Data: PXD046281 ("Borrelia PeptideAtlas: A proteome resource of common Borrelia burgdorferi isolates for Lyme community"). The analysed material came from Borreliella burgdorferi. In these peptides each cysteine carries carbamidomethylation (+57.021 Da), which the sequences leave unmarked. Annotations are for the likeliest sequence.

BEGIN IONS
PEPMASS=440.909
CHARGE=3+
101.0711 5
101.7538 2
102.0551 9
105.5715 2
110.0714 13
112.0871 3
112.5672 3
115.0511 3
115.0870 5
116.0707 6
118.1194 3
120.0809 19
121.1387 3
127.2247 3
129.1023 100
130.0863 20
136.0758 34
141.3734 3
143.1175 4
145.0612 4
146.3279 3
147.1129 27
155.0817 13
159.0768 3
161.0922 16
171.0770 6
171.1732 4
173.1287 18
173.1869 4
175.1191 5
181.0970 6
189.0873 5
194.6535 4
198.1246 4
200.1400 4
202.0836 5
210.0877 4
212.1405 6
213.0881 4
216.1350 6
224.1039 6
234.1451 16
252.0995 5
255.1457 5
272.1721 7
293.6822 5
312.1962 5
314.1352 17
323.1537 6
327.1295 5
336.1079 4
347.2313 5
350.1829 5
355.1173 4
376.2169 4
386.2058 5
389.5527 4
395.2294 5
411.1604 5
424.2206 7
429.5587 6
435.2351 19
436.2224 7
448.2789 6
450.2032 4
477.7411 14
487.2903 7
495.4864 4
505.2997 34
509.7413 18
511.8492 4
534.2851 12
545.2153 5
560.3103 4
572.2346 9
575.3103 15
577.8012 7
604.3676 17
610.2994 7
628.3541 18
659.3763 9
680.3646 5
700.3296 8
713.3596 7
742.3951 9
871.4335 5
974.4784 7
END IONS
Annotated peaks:
129.10 y1-H2O
130.09 y1-NH3
143.12 a1
147.11 y1
216.14 y2-H2O
234.15 y2
293.68 y6-H2O²⁺
347.23 y3
448.28 y4
487.29 y5-H2O
505.30 y5
575.31 y11²⁺
604.37 y6
Likeliest peptide: [Acetyl]-KSNTDKVGTISK at M+1 [80%]; or [Acetyl]-KSN[Deamidated]TDKVGTISK [10%]
A deamidated peptide is hard to tell from a heavier isotope of the unmodified one.
Precursor neutral mass: 1319.705 Da (M+1 peak)